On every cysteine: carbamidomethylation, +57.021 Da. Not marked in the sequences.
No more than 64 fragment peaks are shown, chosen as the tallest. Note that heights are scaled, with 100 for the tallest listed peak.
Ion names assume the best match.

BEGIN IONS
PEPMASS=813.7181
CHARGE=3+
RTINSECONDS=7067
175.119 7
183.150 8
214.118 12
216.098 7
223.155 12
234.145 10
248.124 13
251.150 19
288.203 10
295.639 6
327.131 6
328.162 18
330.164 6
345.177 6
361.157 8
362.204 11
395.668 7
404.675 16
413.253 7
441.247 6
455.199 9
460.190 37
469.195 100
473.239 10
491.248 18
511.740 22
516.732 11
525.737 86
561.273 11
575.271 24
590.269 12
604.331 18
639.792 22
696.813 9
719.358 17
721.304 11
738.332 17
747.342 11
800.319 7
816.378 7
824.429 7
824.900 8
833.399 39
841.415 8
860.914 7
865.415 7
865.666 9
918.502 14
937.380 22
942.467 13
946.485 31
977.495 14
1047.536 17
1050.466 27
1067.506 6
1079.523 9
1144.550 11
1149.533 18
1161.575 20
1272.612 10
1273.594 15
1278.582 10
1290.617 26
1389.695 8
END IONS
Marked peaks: 216.098 [internal-NT] | 223.155 [a2] | 234.145 [y2] | 251.150 [b2] | 295.639 [b5++] | 330.164 [internal-SEL] | 345.177 [y3-NH3] | 361.157 [b6++] | 362.204 [y3] | 395.668 [b7-H2O++] | 404.675 [b7++] | 460.190 [b8-H2O++] | 469.195 [b8++] | 473.239 [y4-H2O] | 491.248 [y4] | 516.732 [b9-H2O++] | 525.737 [b9++] | 575.271 [b10++] | 590.269 [b5] | 604.331 [y5] | 639.792 [b11++] | 696.813 [b12++] | 719.358 [y6] | 721.304 [b6] | 738.332 [b13-H2O++] | 747.342 [b13++] | 816.378 [y7-NH3] | 833.399 [y7] | 937.380 [b8] | 946.485 [y8] | 1047.536 [y9] | 1050.466 [b9] | 1144.550 [y10-NH3] | 1149.533 [b10] | 1161.575 [y10] | 1272.612 [y11-H2O] | 1273.594 [y11-NH3] | 1278.582 [b11] | 1290.617 [y11] | 1389.695 [y12]
Putative peptide: HLSDHMSELVENTLNDLEQSK, 99%
Elemental formula: C101H163N29O39S; Theoretical neutral mass: 2438.1384 Da; Error: -2.4 ppm; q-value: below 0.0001; From protein: U5 small nuclear ribonucleoprotein 200 kDa helicase (NEMVEDRAFT_v1g158557, A7RH22); Protein positions: 1780-1800; Protein's organism: Nematostella vectensis; Neutral mass: 2438.132 Da

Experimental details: Organism(s): Nematostella vectensis. Proteins were proteolysed with trypsin. MS instrument: Q Exactive | fragmentation: HCD.